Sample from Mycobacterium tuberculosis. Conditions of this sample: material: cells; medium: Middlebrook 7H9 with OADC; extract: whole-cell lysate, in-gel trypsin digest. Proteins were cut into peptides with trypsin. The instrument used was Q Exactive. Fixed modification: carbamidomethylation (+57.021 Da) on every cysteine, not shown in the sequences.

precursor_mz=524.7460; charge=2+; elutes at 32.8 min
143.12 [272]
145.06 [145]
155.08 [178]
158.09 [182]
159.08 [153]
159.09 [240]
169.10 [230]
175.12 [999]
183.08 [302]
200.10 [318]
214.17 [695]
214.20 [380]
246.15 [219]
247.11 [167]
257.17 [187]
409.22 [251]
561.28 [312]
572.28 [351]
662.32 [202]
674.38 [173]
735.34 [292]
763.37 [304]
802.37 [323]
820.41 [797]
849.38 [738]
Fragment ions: y1 +R 175.12, y4 +YSF 572.28, y5 +Y 735.34, y6 +N 849.38, b2 +AQ 200.10, b2-NH3 183.08
Proposed sequence: AQNYYSFR
Assignment confidence: 99%
Mods: none; Chemical formula: C48H65N13O14; Theoretical neutral mass: 1047.4774 Da; Explained intensity: 36%; Cleavages seen: 4 of 7; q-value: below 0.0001; Species: Mycobacterium tuberculosis; Residues whose order the peaks leave open: A1-Q2, Y5-F7